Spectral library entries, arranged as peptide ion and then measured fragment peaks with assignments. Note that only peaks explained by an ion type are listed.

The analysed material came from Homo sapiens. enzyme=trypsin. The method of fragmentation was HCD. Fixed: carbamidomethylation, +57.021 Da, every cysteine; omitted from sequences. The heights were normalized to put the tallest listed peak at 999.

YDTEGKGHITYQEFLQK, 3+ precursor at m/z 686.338
101.071 88 immonium Q
102.055 82 immonium E
110.071 91 immonium H
120.081 172 immonium F
129.102 245 y1-18
130.086 81 y1-17
136.075 999 immonium Y
147.113 168 y1
251.102 208 a2
257.161 85 y2-18
258.145 127 y2-17
279.097 270 b2
535.326 80 y4
774.907 103 y13(2+)
775.405 109 y13(2+)+i
889.957 151 y15(2+)
947.469 105 y16(2+)
955.487 118 y7
1056.535 203 y8
ID confidence: 0.99